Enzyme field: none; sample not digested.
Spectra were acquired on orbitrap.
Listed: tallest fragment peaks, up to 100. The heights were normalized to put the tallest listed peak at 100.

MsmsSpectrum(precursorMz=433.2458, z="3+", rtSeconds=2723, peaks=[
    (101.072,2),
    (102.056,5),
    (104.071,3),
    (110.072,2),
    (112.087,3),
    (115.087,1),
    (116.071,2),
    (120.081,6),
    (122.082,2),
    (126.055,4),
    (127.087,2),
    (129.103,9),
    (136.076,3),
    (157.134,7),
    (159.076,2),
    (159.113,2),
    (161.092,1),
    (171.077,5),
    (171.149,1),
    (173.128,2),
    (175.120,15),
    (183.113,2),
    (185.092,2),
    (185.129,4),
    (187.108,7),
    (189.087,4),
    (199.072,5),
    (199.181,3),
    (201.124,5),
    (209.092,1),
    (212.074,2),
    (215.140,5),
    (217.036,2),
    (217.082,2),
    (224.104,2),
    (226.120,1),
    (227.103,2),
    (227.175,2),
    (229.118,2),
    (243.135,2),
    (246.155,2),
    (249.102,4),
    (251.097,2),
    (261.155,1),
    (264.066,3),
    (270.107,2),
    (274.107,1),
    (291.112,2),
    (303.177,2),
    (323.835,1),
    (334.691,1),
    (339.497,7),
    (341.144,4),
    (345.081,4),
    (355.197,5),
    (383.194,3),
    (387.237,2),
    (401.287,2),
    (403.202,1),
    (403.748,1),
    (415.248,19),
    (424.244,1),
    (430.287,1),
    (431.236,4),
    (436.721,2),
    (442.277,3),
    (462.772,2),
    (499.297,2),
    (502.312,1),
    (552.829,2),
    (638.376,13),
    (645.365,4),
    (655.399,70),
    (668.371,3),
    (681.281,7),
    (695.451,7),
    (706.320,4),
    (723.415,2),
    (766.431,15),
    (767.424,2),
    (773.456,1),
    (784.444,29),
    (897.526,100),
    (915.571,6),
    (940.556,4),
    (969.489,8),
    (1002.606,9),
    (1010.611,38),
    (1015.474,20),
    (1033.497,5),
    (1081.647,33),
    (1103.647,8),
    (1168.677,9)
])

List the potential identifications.
ESALLEPQVRR
Assignment confidence: 99%

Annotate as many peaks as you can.
m/z 101.072: immonium Q
m/z 102.056: a1
m/z 112.087: immonium R-NH3
m/z 157.134: internal AL-CO
m/z 159.076: internal SA
m/z 175.120: y1
m/z 185.129: internal AL
m/z 189.087: a2
m/z 199.072: b2-H2O
m/z 199.181: internal LL-CO
m/z 209.092: internal EP-H2O
m/z 215.140: internal LE-CO
m/z 217.082: b2
m/z 226.120: internal PQ
m/z 227.103: internal EP
m/z 227.175: internal LL
m/z 243.135: internal LE
m/z 270.107: b3-H2O
m/z 383.194: b4-H2O
m/z 430.287: y3
m/z 638.376: y5-NH3
m/z 655.399: y5
m/z 766.431: y6-H2O
m/z 784.444: y6
m/z 897.526: y7
m/z 1010.611: y8
m/z 1081.647: y9
m/z 1168.677: y10

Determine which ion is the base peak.
At m/z 897.526 the ion is y7, which denotes the last 7 residues (LEPQVRR), charge 1+.

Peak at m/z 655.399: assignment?
Identity of m/z 655.399: y5 - the last 5 residues (PQVRR), charge 1+.